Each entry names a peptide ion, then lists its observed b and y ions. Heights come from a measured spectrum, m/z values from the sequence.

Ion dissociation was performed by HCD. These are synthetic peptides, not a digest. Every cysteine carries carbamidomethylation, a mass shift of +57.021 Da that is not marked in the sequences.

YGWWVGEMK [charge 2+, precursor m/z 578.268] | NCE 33
147.113;40 y1+
221.092;20 b2+
278.153;43 y2+
407.171;17 b3+
407.196;6 y3+
464.217;72 y4+
563.286;78 y5+
593.251;5 b4+
749.365;100 y6+
935.444;25 y7+
992.466;43 y8+

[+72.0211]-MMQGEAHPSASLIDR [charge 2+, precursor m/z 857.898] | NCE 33
175.119;24 y1+
290.146;4 y2+
403.230;4 y3+
498.267;6 y9++
516.314;2 y4+
533.786;3 y10++
598.307;1 y11++
603.346;4 y5+
626.818;4 y12++
674.383;4 y6+
690.847;3 y13++
761.415;5 y7+
858.468;100 y8+
995.527;21 y9+
1066.564;18 y10+
1195.607;4 y11+
1252.628;14 y12+
1380.687;3 y13+

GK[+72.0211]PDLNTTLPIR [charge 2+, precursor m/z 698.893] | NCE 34
175.119;19 y1+
258.145;19 b2+
288.203;3 y2+
385.256;15 y3+
498.340;5 y4+
570.325;13 y10++
599.388;9 y5+
700.435;11 y6+
814.478;19 y7+
927.562;24 y8+
1042.589;15 y9+
1139.642;100 y10+

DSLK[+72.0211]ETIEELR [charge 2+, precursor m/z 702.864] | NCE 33
175.119;14 y1+
203.066;9 b2+
288.203;17 y2+
316.150;5 b3+
417.246;10 y3+
516.266;5 b4+
545.293;5 y8++
546.288;21 y4+
601.835;2 y9++
645.309;2 b5+
659.372;16 y5+
760.420;63 y6+
889.463;100 y7+
1089.579;55 y8+
1202.663;6 y9+

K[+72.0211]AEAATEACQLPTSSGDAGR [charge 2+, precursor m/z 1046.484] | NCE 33
175.119;11 y1+
232.140;4 y2+
272.160;21 b2+
303.178;28 y3+
401.203;28 b3+
472.240;11 b4+
562.258;9 y6+
649.290;8 y7+
750.338;6 y8+
844.405;5 b8+
847.390;100 y9+
960.474;18 y10+
1088.533;13 y11+

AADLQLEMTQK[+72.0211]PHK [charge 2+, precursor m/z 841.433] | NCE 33
143.081;14 b2+
147.113;27 y1+
258.108;100 b3+
284.172;14 y2+
371.193;24 b4+
381.224;71 y3+
499.251;8 b5+
810.447;17 y6+
941.487;22 y7+
1070.530;15 y8+
1183.614;23 y9+

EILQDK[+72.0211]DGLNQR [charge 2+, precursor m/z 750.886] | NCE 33
175.119;32 y1+
243.134;45 b2+
303.178;11 y2+
356.218;3 b3+
417.220;27 y3+
530.305;5 y4+
573.281;3 y9++
587.326;63 y5+
629.823;3 y10++
702.353;55 y6+
902.469;52 y7+
1017.496;100 y8+
1145.555;53 y9+
1258.639;38 y10+

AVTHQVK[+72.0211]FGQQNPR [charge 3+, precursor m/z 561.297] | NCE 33
171.113;7 b2+
175.119;13 y1+
272.172;35 y2+
386.215;21 y3+
409.219;10 b4+
418.735;10 b7++
423.714;2 y7++
514.273;47 y4+
523.773;2 y8++
537.278;45 b5+
636.346;57 b6+
637.336;19 y10++
642.332;29 y5+
699.353;100 y6+
705.860;2 b12++
705.865;2 y11++
756.389;4 y12++
836.462;27 b7+
846.422;89 y7+
983.531;7 b8+
1040.552;4 b9+
1046.538;11 y8+
1145.606;5 y9+
1168.611;2 b10+
1273.665;8 y10+

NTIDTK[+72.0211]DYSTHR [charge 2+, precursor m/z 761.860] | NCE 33
175.119;100 y1+
216.098;75 b2+
312.178;13 y2+
413.226;55 y3+
500.258;24 y4+
540.259;14 y8++
663.321;37 y5+
778.348;55 y6+
978.464;35 y7+
1079.512;72 y8+
1194.539;93 y9+
1307.623;42 y10+

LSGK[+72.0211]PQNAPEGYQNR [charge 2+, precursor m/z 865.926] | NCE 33
175.119;6 y1+
201.123;9 b2+
258.145;5 b3+
289.162;3 y2+
417.220;4 y3+
432.204;2 y7++
458.261;10 b4+
580.284;2 y4+
588.773;1 y10++
637.300;27 y11++
637.305;27 y5+
737.358;1 y12++
766.348;3 y6+
863.401;66 y7+
868.452;2 b8+
934.438;21 y8+
1048.481;21 y9+
1176.539;6 y10+
1273.592;100 y11+
1530.729;2 y13+

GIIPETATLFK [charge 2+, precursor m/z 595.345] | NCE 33
147.113;8 y1+
171.113;28 b2+
284.197;6 b3+
294.181;11 y2+
407.265;6 y3+
453.750;61 y8++
508.313;10 y4+
510.292;3 b5+
579.350;7 y5+
680.398;31 y6+
809.440;21 y7+
906.493;100 y8+
1019.577;5 y9+